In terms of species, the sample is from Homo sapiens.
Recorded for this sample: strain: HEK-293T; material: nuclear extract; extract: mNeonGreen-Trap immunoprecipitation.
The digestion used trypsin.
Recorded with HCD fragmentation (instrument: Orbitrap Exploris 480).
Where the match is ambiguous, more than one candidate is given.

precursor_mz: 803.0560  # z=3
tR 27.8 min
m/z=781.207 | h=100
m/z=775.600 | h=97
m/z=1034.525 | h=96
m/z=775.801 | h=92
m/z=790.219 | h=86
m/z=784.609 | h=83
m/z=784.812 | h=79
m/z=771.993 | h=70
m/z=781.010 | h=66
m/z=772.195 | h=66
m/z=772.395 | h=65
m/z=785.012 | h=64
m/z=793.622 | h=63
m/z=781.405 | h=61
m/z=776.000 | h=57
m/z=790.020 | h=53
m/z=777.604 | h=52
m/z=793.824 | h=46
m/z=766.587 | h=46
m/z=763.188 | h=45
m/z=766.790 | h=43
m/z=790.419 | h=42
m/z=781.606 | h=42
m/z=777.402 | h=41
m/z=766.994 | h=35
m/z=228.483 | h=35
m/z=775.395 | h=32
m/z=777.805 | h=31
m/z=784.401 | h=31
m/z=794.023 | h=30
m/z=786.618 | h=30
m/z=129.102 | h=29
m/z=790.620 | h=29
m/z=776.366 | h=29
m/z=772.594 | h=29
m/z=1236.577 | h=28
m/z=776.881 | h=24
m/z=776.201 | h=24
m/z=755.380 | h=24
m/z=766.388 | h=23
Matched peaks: 129.10 [y1-H2O]; 1034.53 [y9]; 1236.58 [b12]
Top hit: SGPSAHAHLYSQHPSFQTQQAK - uncertain, 60% / something unlisted - uncertain, 40%
Observed mass: 2406.146 Da